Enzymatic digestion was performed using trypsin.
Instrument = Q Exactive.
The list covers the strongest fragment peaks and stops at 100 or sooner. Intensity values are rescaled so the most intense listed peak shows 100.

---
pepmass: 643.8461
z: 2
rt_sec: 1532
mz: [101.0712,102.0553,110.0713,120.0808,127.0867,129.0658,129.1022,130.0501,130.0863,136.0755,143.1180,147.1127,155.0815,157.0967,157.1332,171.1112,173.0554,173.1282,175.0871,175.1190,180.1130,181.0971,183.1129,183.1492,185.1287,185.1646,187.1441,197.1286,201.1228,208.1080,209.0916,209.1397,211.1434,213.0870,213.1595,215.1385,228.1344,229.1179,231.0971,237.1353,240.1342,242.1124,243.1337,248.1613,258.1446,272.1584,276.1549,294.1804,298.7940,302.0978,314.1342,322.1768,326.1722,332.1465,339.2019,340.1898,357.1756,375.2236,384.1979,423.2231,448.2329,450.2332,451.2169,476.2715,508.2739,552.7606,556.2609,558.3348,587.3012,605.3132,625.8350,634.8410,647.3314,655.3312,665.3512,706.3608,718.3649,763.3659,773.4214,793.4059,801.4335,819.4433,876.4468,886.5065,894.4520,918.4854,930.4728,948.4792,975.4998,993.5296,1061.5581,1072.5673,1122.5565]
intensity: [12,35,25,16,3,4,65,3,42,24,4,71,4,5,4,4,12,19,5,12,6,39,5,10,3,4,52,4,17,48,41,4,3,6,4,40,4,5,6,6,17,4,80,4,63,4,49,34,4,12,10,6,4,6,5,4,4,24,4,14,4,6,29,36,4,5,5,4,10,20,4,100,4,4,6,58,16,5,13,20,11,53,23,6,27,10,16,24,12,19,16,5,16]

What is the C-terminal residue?
That is lysine (K).

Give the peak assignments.
147.11: y_1+ +K
276.15: y_2+ +E
375.22: y_3+ +V
476.27: y_4+ +T
605.31: y_5+ +E
706.36: y_6+ +T
819.44: y_7+ +L
948.48: y_8+ +E
339.20: b_3+ +QPL
129.10: y_1-H2O+
130.09: y_1-NH3+
258.14: y_2-H2O+
587.30: y_5-H2O+
801.43: y_7-H2O+
930.47: y_8-H2O+
208.11: b_2-H2O+
209.09: b_2-NH3+
322.18: b_3-NH3+
450.23: b_4-H2O+
451.22: b_4-NH3+
665.35: b_6-NH3+
793.41: b_7-H2O+
894.45: b_8-H2O+
993.53: b_9-H2O+
1122.56: b_10-H2O+
101.07: a_1+
634.84: parent-H2O++
173.13: int. TV-CO
183.11: int. TV-H2O
183.15: int. PL-CO
187.14: int. LT-CO
197.13: int. LT-H2O
201.12: int. TV
211.14: int. PL
213.09: int. TE-H2O
215.14: int. LT
229.12: int. VE
231.10: int. TE
243.13: int. LE
314.13: int. TET-H2O
332.15: int. TET
102.06: E immonium

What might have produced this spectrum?
QPLELTETVEK
Confidence: firm
Further peaks fit a co-eluting peptide: GDEVLTNGGLVGR, charge 2, m/z 643.84; its peaks: b_2+ 173.06, y_1+ 175.12, b_3+ 302.10, y_6+ 558.33, y_8+ 773.42, y_9+ 886.51